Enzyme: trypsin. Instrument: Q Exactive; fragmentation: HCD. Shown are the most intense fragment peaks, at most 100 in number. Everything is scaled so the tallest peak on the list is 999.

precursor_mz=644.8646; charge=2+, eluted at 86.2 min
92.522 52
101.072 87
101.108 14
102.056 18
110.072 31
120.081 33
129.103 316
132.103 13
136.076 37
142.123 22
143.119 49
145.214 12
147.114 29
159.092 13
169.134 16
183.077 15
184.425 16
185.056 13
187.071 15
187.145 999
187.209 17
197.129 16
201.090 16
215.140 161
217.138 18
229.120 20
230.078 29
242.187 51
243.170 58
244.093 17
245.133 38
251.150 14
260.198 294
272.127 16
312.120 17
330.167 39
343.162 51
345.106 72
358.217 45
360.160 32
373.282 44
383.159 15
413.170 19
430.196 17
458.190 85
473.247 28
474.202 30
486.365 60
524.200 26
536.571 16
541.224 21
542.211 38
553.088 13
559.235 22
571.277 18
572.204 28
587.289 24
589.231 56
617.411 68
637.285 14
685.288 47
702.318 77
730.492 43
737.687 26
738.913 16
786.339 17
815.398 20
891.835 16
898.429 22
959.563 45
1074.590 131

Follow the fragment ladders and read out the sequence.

Precursor: m/z 644.8646; charge: 2+; neutral mass: 1287.715 Da.

The y-ion series, read from the C-terminus, with a start of 19.018 (water plus a proton):
y1 132.103: +113.085 = L/I
y2 260.198: +128.095 = K
y3 373.282: +113.084 = L/I
y4 486.365: +113.083 = L/I
y5 617.411: +131.046 = M
y6 730.492: +113.081 = L/I
y8 959.563: +229.071 = tentatively D + N, order unknown
y9 1074.590: +115.027 = D
From the last y ion to the intact peptide (MH+): 214.13 = tentatively L/I + T, order unknown

Series: b; read from: N-terminus; start: a proton (1.007):
b2 215.140: +214.133 = tentatively L/I + T, order unknown
b3 330.167: +115.027 = D
b5 559.235: +229.068 = tentatively D + N, order unknown

Reading, N- to C-terminus: [214.133]D[229.068]LMLLKL (unresolved stretches are given as masses). I and L are not distinguished.

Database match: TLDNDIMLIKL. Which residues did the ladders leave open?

TL weighs 214.132, for the gap of 214.133.
ND weighs 229.070, for the gap of 229.068.
Total: 1287.711 Da calculated, 1287.715 Da from the precursor.

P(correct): 90%
Competing matches: TIDNDIMLIKL (10%)
Assignments (top candidate): 101.11 -> immonium K; 132.10 -> y1; 187.15 -> a2; 197.13 -> b2-H2O; 215.14 -> b2; 217.14 -> IM-CO internal; 229.12 -> LD internal; 230.08 -> DN internal; 242.19 -> y2-H2O; 243.17 -> y2-NH3; 245.13 -> IM internal; 260.20 -> y2; 330.17 -> b3; 343.16 -> LDN internal; 345.11 -> DND internal; 358.22 -> IML internal; 360.16 -> DIM internal; 373.28 -> y3; 458.19 -> LDND internal; 473.25 -> DIML internal; 474.20 -> NDIM internal; 486.37 -> y4; 541.22 -> b5-H2O; 542.21 -> b5-NH3; 559.24 -> b5; 617.41 -> y5; 730.49 -> y6; 786.34 -> b7-NH3; 898.43 -> b8-H2O; 959.56 -> y8; 1074.59 -> y9